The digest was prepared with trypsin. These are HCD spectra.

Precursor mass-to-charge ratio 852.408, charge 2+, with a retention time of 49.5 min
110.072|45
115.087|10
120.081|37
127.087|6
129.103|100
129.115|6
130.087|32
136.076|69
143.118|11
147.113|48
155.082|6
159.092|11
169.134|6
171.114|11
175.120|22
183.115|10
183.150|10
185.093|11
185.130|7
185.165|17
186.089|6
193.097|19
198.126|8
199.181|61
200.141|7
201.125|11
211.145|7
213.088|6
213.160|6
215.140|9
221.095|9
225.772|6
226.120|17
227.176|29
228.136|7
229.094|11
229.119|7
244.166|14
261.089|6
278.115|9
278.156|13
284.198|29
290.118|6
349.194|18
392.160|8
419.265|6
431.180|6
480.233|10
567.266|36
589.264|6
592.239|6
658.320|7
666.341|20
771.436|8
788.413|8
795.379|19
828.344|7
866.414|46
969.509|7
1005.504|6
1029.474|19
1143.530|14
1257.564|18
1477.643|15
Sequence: LLGYNNYAEVSMAMK
Estimated confidence: near certain
PTMs: none | Elemental formula: C75H118N18O23S2 | Matched intensity: 66% | Bond coverage: 13 of 14 | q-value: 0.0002 | Measured neutral mass: 1702.801 Da | Residues whose order the peaks leave open: none
Matched peaks: 129.103 (y(1)-H2O), 130.087 (y(1)-NH3), 136.076 (Y immonium), 143.118 (internal LG-CO), 147.113 (y(1)), 171.114 (internal LG), 193.097 (internal GY-CO), 199.181 (a(2)), 201.125 (internal EV-CO), 221.095 (internal GY), 227.176 (b(2)), 229.094 (internal NN), 229.119 (internal EV), 278.115 (internal YN), 278.156 (y(2)), 284.198 (b(3)), 290.118 (internal SMA), 349.194 (y(3)), 392.160 (internal YNN), 480.233 (y(4)), 567.266 (y(5)), 658.320 (b(6)-NH3), 666.341 (y(6)), 795.379 (y(7)), 866.414 (y(8)), 1029.474 (y(9)), 1143.530 (y(10)), 1257.564 (y(11)), 1477.643 (y(13))